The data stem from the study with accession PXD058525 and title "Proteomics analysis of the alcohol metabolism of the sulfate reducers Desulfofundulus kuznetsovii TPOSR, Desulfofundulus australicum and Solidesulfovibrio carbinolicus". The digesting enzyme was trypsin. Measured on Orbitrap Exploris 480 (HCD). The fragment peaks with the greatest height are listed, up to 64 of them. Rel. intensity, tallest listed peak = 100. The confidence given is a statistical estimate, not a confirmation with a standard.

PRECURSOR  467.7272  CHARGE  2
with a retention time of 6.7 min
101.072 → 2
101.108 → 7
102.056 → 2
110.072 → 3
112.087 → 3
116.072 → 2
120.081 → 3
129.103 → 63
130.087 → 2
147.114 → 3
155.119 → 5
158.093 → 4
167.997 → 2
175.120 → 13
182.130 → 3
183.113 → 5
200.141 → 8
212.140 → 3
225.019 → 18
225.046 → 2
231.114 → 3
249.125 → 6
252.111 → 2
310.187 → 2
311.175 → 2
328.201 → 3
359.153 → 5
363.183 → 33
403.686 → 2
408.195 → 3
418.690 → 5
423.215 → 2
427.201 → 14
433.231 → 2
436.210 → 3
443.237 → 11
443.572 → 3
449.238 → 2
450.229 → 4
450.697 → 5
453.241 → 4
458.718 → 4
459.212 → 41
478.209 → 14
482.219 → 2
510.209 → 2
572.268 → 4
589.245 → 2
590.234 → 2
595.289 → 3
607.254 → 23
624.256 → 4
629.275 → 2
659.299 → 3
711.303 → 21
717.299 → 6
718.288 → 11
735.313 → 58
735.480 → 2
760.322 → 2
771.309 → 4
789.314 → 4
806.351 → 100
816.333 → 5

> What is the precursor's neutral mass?
From (m/z − 1.00728) × 2 we get 933.440 Da.

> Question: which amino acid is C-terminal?
R (arginine).

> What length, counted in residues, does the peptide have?
8 residues in total.

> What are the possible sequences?
#1 KAQEN(deam)GMR, very strong, 99%

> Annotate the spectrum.
y7	806.351
y6	735.313
prec-NH3 2+	459.212
y3	363.183
y5	607.254
y4	478.209
y1	175.120
y6-NH3	718.288
b2	200.141
a1	101.108
y6-H2O	717.299
b2-NH3	183.113
y6-H2O 2+	359.153
b5	572.268
y1-NH3	158.093
prec-H2O 2+	458.718
y7-NH3	789.314
b2-H2O	182.130
b3	328.201
imm(R-NH3)	112.087
imm(Q)	101.072
b7	760.322
b3-H2O	310.187
y5-NH3	590.234
b3-NH3	311.175
y5-H2O	589.245
imm(E)	102.056

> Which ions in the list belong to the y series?
y1, y3, y4, y5, y6 and y7.

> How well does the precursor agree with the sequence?
Against the calculated m/z of 467.7242, the error is +6.4 ppm.

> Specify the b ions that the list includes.
b2, b3, b5 and b7.